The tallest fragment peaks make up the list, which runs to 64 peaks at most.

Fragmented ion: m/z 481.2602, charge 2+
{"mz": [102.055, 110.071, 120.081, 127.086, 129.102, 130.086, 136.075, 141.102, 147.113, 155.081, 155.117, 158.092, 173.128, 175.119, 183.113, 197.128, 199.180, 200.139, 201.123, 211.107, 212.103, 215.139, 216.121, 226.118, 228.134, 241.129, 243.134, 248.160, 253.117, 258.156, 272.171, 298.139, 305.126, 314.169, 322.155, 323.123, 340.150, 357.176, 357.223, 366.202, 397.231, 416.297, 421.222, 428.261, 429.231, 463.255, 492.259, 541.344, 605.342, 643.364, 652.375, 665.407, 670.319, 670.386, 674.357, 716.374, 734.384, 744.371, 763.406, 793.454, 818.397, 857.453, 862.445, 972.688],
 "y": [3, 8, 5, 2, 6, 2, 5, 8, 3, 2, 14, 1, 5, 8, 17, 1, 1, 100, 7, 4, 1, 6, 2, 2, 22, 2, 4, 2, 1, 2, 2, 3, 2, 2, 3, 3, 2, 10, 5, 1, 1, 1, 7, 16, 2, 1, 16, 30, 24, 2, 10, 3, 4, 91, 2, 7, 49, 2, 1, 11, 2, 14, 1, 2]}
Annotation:
102.055 E immonium
158.092 y1-NH3
175.119 y1
200.139 a2
211.107 b2-NH3
215.139 int(IE-CO)
228.134 b2
243.134 int(IE)
258.156 y2-CH4SO
305.126 y2-NH3
314.169 int(ELA)
322.155 y2
340.150 b3-NH3
357.176 b3
357.223 y3-CH4SO
421.222 y3
428.261 y4-CH4SO
492.259 y4
541.344 y5-CH4SO
605.342 y5
670.386 y6-CH4SO
716.374 y6-H2O
734.384 y6
Suggested sequence: NIELAVM(ox)R
Estimated confidence: 99%
Modifications: oxidation on M7
Calculated monoisotopic mass: 960.5063 Da
Precursor error: -0.4 ppm
Intensity explained: 71%
Backbone bonds with an ion: 6 of 7
Species: Homo sapiens
Order not fixed by the main ion series: N1-I2

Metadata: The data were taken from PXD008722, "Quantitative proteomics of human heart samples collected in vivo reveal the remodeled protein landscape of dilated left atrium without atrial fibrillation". Sample origin: Homo sapiens. The proteins had been digested by trypsin. How were the spectra acquired? On Q Exactive, using HCD.